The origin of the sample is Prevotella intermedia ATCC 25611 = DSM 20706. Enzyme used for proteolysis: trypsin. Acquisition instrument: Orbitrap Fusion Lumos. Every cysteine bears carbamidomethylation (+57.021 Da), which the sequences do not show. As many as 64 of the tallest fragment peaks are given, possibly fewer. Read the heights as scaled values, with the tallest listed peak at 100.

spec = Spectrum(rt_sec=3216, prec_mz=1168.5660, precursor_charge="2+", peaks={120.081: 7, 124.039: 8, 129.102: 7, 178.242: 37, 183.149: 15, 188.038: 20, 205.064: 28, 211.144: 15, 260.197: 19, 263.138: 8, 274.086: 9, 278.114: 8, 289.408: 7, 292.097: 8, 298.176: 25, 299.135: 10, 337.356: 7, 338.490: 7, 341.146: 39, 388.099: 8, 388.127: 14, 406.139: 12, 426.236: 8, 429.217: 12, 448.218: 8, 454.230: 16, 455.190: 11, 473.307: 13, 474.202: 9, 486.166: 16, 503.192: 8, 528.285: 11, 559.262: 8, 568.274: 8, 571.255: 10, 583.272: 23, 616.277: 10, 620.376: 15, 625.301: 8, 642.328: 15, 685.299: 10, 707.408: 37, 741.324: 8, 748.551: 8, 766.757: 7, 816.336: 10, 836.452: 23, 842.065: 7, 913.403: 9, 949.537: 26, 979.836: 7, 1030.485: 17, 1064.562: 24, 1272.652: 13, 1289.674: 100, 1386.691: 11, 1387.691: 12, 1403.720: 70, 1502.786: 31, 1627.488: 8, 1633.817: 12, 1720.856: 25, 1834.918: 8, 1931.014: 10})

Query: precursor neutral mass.
2335.117 Da. Working: subtract the proton mass 1.00728 from the m/z, then multiply by 2.

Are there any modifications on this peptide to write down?
Yes, as follows: oxidation on M2.

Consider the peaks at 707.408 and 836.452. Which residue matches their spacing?
They sit 129.044 apart, and that matches glutamate (E) (residue mass 129.043).

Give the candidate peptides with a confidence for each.
GM[Oxidation]SNPLSMVNPQDIESFNVLK [confident]

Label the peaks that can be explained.
120.081  F immonium
129.102  y1-H2O
183.149  internal PL-CO
205.064  b2
211.144  internal PL
260.197  y2
274.086  b3-H2O
292.097  b3
298.176  internal PLS
299.135  internal SNP
341.146  internal PQD
388.127  b4-H2O
406.139  b4
429.217  internal PLSM
448.218  internal SFNV
454.230  internal PQDI
455.190  internal NPQD
473.307  y4
486.166  b5-NH3
503.192  b5
528.285  internal PLSMV
583.272  internal PQDIE
616.277  b6
620.376  y5
642.328  internal PLSMVN
685.299  b7-H2O
707.408  y6
816.336  b8-H2O
836.452  y7
949.537  y8
1064.562  y9
1272.652  y11-NH3
1289.674  y11
1386.691  y12-NH3
1387.691  y12-NH3 isotope
1403.720  y12
1502.786  y13
1633.817  y14
1720.856  y15